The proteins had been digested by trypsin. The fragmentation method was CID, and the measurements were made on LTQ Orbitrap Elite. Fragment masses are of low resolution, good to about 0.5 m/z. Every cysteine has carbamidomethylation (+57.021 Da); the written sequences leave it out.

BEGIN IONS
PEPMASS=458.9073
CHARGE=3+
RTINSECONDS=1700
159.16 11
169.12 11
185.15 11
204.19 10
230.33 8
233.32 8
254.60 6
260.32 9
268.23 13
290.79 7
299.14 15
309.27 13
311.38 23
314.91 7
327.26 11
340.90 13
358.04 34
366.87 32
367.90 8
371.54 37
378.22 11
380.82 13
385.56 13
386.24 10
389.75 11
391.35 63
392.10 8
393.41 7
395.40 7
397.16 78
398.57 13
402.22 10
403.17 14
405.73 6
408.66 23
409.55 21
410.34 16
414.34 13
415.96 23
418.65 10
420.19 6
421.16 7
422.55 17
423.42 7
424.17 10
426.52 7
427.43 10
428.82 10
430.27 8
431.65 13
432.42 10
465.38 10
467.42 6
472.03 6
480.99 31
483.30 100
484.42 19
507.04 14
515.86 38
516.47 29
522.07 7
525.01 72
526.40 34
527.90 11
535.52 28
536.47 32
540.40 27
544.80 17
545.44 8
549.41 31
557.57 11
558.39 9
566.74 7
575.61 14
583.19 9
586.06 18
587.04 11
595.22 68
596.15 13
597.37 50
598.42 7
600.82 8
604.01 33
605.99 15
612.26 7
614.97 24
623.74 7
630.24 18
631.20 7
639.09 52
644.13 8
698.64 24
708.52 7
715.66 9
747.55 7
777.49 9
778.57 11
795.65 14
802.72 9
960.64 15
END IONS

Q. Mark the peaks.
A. 260.32 [y2 +LK], 526.40 [y4 +EH], 597.37 [y5 +A], 398.57 [y7²⁺ +PT], 525.01 [y9²⁺ +RP], 575.61 [y10²⁺ +T], 604.01 [y11²⁺ +G], 169.12 [b2 +(-17.03)-QG], 327.26 [b4 +GT], 483.30 [b5 +R], 290.79 [b6²⁺ +P], 614.97 [b12²⁺], 480.99 [b10-H2O²⁺], 549.41 [b11-H2O²⁺], 299.14 [a4 or y5²⁺], 397.16 [y3 or y11-H2O³⁺], 484.42 [b5 13C], 598.42 [y5 13C]

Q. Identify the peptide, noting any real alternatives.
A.
1) (-17.03)-QGGTRPPTAEHLK (99%)

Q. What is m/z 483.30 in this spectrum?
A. m/z 483.30 = b5; the first 5 residues (QGGTR), charge 1+.

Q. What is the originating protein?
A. Methylcytosine dioxygenase TET (Tet, M9NEY8), residues 1548 to 1560.